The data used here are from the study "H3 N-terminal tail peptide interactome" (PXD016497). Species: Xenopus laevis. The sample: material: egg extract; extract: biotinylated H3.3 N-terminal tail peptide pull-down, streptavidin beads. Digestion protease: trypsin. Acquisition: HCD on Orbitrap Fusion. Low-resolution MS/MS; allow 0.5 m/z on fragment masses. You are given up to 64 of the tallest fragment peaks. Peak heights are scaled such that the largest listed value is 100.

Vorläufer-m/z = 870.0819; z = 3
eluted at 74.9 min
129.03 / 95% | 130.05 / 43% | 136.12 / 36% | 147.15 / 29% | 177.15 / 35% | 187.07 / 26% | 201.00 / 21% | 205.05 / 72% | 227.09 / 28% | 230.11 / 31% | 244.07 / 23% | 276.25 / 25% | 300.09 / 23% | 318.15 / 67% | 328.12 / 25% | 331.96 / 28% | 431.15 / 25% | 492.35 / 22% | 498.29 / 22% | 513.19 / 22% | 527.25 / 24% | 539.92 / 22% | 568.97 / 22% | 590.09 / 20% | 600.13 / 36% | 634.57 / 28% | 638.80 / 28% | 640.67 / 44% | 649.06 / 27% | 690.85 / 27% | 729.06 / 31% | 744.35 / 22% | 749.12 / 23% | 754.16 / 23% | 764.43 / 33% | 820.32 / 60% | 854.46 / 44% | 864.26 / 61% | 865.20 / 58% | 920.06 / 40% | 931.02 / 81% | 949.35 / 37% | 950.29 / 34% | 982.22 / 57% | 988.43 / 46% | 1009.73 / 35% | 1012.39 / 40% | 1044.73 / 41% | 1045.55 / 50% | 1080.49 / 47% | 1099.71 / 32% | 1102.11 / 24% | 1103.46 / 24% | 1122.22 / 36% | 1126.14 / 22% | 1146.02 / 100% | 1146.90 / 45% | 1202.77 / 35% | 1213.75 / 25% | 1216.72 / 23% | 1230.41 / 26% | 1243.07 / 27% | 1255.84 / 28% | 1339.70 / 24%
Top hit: GFIMAEVMKFDDFKEEGTEASVK
P(correct): 99%
Formula: C116H178N26O38S2 | Theoretical neutral mass: 2607.2237 Da | Mass error: +0.1 ppm | Explained intensity: 43%
Assignments: 1146.02 y20++ | 129.03 y1-H2O | 931.02 y16++ | 205.05 b2 | 318.15 b3 | 864.26 p-H2O+++ | 820.32 y8 | 1080.49 y19++ | 988.43 b17++ | 1044.73 y18++ | 949.35 y9 | 177.15 a2 | 1202.77 y21++ | 764.43 y20+++ | 147.15 y1 | 649.06 b6 | 187.07 b2-H2O | 431.15 b4-H2O | 1103.46 b19++ | 1339.70 y12 | 300.09 b3-H2O